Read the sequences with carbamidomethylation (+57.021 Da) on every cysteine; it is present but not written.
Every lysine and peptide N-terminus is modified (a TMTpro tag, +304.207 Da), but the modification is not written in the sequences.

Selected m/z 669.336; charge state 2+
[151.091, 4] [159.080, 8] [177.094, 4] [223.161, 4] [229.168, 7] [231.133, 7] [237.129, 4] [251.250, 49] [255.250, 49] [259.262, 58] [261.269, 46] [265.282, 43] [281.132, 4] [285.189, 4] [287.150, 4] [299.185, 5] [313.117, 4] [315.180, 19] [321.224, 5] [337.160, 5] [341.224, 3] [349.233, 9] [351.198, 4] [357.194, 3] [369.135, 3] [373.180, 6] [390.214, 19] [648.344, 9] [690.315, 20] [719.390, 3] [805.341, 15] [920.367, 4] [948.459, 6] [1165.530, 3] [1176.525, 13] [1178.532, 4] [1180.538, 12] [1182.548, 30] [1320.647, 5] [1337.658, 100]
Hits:
1. LDDANDAGSR - 0.90
PTMs: only the fixed ones | Formula: C47[13C]7H89N15[15N]2O22 | Theoretical neutral mass: 1336.6544 Da | Share of listed intensity explained: 30% | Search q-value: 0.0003 | Residues whose order the peaks leave open: N5-D6, A7-R10
Peaks accounted for: 390.214 y4, 690.315 y7 +AND, 805.341 y8 +D, 920.367 y9 +D, 648.344 b3 +LDD, 719.390 b4 +A, 948.459 b6 +ND, 373.180 y4-NH3, 1337.658 prec

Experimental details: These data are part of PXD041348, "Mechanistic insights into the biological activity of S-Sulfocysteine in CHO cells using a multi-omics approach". Organism(s): Cricetulus griseus. Sample details: run type: fraction series; strain: CHO-K1 GS; material: cells; extract: tryptic peptides, high pH reversed-phase fraction; fraction: fraction 1. The proteins were cleaved with trypsin. MS used: timsTOF Pro.